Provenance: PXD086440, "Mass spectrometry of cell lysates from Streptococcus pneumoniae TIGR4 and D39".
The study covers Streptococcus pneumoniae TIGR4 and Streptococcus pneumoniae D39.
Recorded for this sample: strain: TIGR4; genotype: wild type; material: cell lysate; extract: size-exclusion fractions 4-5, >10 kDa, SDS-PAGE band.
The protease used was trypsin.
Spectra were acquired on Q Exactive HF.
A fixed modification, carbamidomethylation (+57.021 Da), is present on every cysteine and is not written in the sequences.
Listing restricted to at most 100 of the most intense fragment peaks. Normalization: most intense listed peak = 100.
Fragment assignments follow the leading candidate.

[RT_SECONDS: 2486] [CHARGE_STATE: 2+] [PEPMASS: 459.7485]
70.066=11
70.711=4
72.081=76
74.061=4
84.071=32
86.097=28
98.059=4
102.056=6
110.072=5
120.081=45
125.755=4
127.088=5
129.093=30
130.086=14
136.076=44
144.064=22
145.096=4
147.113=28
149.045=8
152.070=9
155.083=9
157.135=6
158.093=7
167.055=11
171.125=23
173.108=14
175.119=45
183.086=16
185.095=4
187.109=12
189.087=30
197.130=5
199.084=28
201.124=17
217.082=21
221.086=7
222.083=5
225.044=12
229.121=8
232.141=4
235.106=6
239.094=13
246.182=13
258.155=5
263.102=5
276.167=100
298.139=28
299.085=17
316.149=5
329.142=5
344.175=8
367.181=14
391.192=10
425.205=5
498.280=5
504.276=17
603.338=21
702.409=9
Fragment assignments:
y1: 175.12
y2: 276.17
y3: 391.19
y4: 504.28
y5: 603.34
y6: 702.41
b2: 217.08
b3: 316.15
y1-NH3: 158.09
y2-H2O: 258.16
b3-H2O: 298.14
a2: 189.09
internal TV: 201.12
V immonium: 72.08
T immonium: 74.06
L/I immonium: 86.10
Match: DTVVLDTR
Est. probability: 0.99
Molecular formula: C38H67N11O15 | Theoretical neutral mass: 917.4818 Da | Precursor error: +0.7 ppm | Bonds covered: 6 of 7 | Protein's organism: Streptococcus pneumoniae | Measured neutral mass: 917.482 Da